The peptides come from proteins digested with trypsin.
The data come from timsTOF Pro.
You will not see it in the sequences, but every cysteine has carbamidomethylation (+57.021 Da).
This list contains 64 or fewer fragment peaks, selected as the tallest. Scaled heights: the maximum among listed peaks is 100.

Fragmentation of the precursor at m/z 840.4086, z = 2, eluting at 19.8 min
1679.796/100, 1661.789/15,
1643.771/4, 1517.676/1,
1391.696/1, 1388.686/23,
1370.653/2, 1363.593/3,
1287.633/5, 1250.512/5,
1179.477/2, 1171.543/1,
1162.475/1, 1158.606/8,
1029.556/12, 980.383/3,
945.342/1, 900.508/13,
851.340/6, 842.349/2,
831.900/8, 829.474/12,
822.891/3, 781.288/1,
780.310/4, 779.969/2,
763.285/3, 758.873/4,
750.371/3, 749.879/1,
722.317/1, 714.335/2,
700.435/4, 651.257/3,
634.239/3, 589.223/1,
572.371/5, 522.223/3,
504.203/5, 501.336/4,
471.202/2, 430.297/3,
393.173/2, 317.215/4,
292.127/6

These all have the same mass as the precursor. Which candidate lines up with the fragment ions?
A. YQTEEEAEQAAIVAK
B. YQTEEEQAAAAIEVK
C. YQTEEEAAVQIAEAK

It is A, YQTEEEAEQAAIVAK. The counts of b and y ions that match are 22 for A, 11 for B and 13 for C.

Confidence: 0.99
Matched peaks: [(317.215, "y3"), (430.297, "y4"), (501.336, "y5"), (572.371, "y6"), (700.435, "y7"), (829.474, "y8"), (900.508, "y9"), (1029.556, "y10"), (1158.606, "y11"), (1287.633, "y12"), (1388.686, "y13"), (758.873, "y14(2+)"), (292.127, "b2"), (393.173, "b3"), (522.223, "b4"), (651.257, "b5"), (780.310, "b6"), (851.340, "b7"), (980.383, "b8"), (1179.477, "b10"), (1250.512, "b11"), (1363.593, "b12"), (1370.653, "y13-18"), (749.879, "y14-18(2+)"), (750.371, "y14-17(2+)"), (504.203, "b4-18"), (634.239, "b5-17"), (763.285, "b6-17"), (831.900, "p-17(2+)"), (1679.796, "p")]